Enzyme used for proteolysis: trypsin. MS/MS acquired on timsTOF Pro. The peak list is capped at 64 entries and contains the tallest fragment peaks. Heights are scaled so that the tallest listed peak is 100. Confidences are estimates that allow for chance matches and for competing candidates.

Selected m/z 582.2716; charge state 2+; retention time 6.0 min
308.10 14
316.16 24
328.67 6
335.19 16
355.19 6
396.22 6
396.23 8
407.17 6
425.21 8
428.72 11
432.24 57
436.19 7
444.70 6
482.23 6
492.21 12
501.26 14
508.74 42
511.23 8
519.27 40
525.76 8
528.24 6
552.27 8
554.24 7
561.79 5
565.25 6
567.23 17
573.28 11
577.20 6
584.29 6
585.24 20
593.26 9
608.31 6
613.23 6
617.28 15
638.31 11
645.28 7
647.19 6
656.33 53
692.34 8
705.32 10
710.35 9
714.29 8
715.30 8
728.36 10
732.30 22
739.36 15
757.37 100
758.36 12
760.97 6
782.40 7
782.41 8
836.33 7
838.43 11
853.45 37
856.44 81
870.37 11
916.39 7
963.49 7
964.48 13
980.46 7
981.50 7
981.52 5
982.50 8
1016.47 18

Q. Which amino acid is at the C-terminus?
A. Lysine, written K.

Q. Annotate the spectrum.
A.
335.19	y3+
432.24	y4+
519.27	y5+
656.33	y6+
328.67	y6++
757.37	y7+
856.44	y8+
428.72	y8++
1016.47	y9+
508.74	y9++
308.10	b2+
407.17	b3+
645.28	b5+
732.30	b6+
916.39	b8+
501.26	y5-H2O+
638.31	y6-H2O+
739.36	y7-H2O+
838.43	y8-H2O+
714.29	b6-H2O+
617.28	a5+
573.28	p-H2O++
425.21	internal VTHS

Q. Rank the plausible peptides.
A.
1) FC(cam)VTHSPSTK 0.99

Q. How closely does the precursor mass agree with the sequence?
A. The mass error is -13.3 ppm, as the calculated m/z is 582.2793.

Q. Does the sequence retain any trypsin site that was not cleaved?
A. There are none.

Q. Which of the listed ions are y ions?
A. y3, y4, y5, y6, y7, y8 and y9.

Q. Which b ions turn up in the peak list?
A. b2, b3, b5, b6 and b8.